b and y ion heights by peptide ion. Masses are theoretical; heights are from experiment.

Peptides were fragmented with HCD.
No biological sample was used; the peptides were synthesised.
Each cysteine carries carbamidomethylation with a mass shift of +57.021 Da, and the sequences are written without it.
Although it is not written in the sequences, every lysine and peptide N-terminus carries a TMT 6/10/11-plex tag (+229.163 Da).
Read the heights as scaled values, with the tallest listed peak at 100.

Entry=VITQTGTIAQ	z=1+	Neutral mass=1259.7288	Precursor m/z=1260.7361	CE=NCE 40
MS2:
- 147.076(2) = y1
- 218.114(3) = y2
- 329.239(100) = b1
- 442.323(46) = b2
- 543.370(22) = b3
- 671.429(13) = b4
- 772.477(6) = b5
- 829.498(7) = b6
- 930.546(3) = b7

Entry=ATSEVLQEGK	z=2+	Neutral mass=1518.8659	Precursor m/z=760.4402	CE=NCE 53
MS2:
- 301.207(84) = b1
- 376.276(12) = y1
- 402.255(50) = b2
- 433.297(25) = y2
- 489.287(51) = b3
- 562.340(9) = y3
- 618.330(100) = b4
- 690.398(6) = y4
- 717.398(18) = b5
- 803.482(2) = y5
- 830.482(5) = b6
- 958.541(1) = b7

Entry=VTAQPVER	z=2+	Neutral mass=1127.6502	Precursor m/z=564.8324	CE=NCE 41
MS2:
- 175.119(100) = y1
- 304.162(5) = y2
- 329.239(23) = b1
- 430.286(15) = b2
- 500.283(22) = y4
- 501.323(41) = b3
- 628.341(5) = y5
- 629.382(91) = b4
- 699.378(15) = y6
- 726.435(5) = b5
- 800.426(43) = y7
- 825.503(7) = b6

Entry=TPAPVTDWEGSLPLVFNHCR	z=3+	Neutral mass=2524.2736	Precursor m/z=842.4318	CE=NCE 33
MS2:
- 175.119(5) = y1
- 331.218(18) = b1
- 335.150(8) = y2
- 367.164(2) = y5++
- 416.698(5) = y6++
- 472.209(7) = y3
- 473.240(3) = y7++
- 499.308(58) = b3
- 521.766(48) = y8++
- 578.308(7) = y9++
- 586.251(12) = y4
- 596.361(1) = b4
- 621.824(2) = y10++
- 650.335(3) = y11++
- 695.429(41) = b5
- 733.320(25) = y5
- 796.477(19) = b6
- 807.896(1) = y13++
- 832.388(16) = y6
- 911.504(81) = b7
- 945.472(8) = y7
- 1042.525(100) = y8
- 1097.583(15) = b8
- 1155.609(6) = y9
- 1226.625(4) = b9
- 1242.641(3) = y10
- 1283.647(2) = b10
- 1299.663(13) = y11
- 1370.679(5) = b11
- 1428.705(4) = y12
- 1483.763(2) = b12

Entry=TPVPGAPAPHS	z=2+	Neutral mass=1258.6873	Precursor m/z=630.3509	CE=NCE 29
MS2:
- 243.109(14) = y2
- 331.218(32) = b1
- 340.162(100) = y3
- 411.199(4) = y4
- 508.251(32) = y5
- 527.339(44) = b3
- 577.830(40) = b10++
- 579.289(3) = y6
- 636.310(1) = y7
- 681.413(9) = b5
- 733.363(19) = y8
- 752.450(51) = b6
- 849.503(4) = b7
- 920.540(66) = b8
- 929.484(12) = y10

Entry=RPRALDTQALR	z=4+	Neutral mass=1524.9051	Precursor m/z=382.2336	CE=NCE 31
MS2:
- 175.119(20) = y1
- 193.639(4) = b1++
- 213.813(2) = b3+++
- 237.492(4) = b4+++
- 275.187(2) = b5+++
- 288.203(14) = y2
- 313.529(100) = b6+++
- 320.216(1) = b3++
- 355.735(2) = b4++
- 359.240(34) = y3
- 389.898(6) = b8+++
- 412.277(4) = b5++
- 469.790(20) = b6++
- 487.299(8) = y4
- 520.314(8) = b7++
- 584.343(4) = b8++
- 588.346(12) = y5
- 619.862(1) = b9++

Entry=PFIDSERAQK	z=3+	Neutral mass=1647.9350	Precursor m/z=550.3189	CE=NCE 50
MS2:
- 327.223(6) = b1
- 366.240(10) = y4++
- 376.276(81) = y1
- 430.761(2) = y5++
- 474.291(100) = b2
- 504.334(29) = y2
- 537.793(8) = b7++
- 575.371(39) = y3
- 587.375(22) = b3
- 702.402(71) = b4
- 789.434(20) = b5
- 918.477(13) = b6
- 947.547(5) = y6